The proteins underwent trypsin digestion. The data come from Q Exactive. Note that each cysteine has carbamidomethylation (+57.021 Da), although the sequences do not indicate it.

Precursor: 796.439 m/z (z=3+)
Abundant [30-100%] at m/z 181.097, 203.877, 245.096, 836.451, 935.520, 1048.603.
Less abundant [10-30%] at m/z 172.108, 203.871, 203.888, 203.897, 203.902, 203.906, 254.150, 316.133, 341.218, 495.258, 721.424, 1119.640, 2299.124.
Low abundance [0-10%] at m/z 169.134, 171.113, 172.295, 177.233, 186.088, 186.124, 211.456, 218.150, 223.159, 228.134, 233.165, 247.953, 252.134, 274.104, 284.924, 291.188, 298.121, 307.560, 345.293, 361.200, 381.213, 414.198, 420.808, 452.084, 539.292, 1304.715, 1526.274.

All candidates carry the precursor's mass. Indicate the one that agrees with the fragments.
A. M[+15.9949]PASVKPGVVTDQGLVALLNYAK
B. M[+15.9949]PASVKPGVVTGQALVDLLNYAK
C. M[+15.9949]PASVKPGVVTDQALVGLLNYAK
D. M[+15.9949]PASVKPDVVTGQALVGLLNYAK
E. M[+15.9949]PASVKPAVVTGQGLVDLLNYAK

Best fit: B

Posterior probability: 0.99
Fragment ions:
- b2-CH4SO, 181.097
- y2, 218.150
- b2, 245.096
- b3-CH4SO, 252.134
- PGV internal, 254.150
- b3-H2O, 298.121
- b3, 316.133
- LLN internal, 341.218
- y3, 381.213
- y4, 495.258
- y6, 721.424
- y7, 836.451
- y8, 935.520
- y9, 1048.603
- y10, 1119.640
- y12, 1304.715